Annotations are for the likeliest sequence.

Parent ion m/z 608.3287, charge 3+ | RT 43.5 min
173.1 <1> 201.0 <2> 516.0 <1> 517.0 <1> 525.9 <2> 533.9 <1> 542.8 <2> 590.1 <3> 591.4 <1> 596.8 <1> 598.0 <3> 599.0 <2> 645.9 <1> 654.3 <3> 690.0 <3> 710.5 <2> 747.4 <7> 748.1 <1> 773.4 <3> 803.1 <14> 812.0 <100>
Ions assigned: 773.4: y7+, 598.0: y11++, 690.0: y13++, 747.4: y14++, 812.0: y15++, 201.0: b2+, 590.1: b11++, 803.1: y15-H2O++
Putative IDs:
1. TVEDAINHGLQQLGVTK (prob. 99%)
Formula: C78H131N23O27; Error: +3.2 ppm; Backbone bonds with an ion: 6 of 16; Observed mass: 1821.964 Da; Order not shown by the fragments: T1-V2, A5-I6, N7-L10, Q12-K17

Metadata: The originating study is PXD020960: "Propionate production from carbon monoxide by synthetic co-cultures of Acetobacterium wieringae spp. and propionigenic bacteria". Species listed for the study: Acetobacterium wieringae and Anaerotignum neopropionicum DSM 3847. Conditions of this sample: strain: Acetobacterium wieringae strain JM + Anaerotignum neopropionicum DSM 3847; material: cell pellet; treatment: carbon monoxide with 20 mM acetate; medium: basal medium with 1 mM formate, 0.1 g/L yeast extract, 20 mM acetate, CO/N2/CO2 (50:30:20) headspace; time: day 15; extract: SDS lysate, in-gel trypsin digest; fraction: gel slice 3. The protease used was trypsin. MS2 spectra: CID, acquired on LTQ Orbitrap. Fragment masses are of low resolution, good to about 0.5 m/z.